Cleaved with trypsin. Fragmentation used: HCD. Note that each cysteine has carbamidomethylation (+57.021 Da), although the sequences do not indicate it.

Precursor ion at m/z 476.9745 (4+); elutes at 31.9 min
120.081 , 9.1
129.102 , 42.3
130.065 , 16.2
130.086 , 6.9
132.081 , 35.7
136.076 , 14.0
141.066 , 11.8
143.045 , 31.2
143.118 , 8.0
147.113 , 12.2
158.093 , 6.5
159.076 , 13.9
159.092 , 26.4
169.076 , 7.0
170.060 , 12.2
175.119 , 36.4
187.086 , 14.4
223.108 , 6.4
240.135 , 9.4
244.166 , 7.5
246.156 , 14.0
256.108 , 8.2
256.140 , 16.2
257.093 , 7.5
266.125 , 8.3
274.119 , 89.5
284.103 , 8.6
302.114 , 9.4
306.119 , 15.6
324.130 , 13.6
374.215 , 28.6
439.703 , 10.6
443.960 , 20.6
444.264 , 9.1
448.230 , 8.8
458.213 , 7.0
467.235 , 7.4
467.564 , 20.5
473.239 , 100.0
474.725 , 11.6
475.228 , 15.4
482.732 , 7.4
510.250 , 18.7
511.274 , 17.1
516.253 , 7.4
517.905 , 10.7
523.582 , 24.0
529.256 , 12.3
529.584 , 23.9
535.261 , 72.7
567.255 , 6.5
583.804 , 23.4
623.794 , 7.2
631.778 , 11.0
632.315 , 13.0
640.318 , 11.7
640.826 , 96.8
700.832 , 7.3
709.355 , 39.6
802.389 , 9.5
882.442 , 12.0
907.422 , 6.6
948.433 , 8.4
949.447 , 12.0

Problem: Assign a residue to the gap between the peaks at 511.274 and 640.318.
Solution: Gap: 129.044 | Match: glutamate (E) | Residue mass: 129.043

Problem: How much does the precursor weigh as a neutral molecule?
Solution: Neutral mass: 1903.869 Da; formula: (m/z − 1.00728) × 4.

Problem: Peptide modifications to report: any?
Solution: No, none.

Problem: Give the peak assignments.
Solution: 473.239 -> y11 3+, 640.826 -> y10 2+, 274.119 -> a2, 535.261 -> y13 3+, 709.355 -> y11 2+, 175.119 -> y1, 374.215 -> y3, 159.092 -> imm W, 583.804 -> y9 2+, 511.274 -> y4, 256.140 -> y4 2+, 306.119 -> internal GEH-H2O, 246.156 -> y2, 324.130 -> internal GEH, 632.315 -> y10-NH3 2+, 882.442 -> y7, 640.318 -> y5, 802.389 -> y13 2+, 302.114 -> b2, 284.103 -> b2-H2O, 266.125 -> internal HQ, 516.253 -> y12 3+, 158.093 -> y1-NH3

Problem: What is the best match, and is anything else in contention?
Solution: DWGEHNQRLEEHQAR
ID confidence: 99%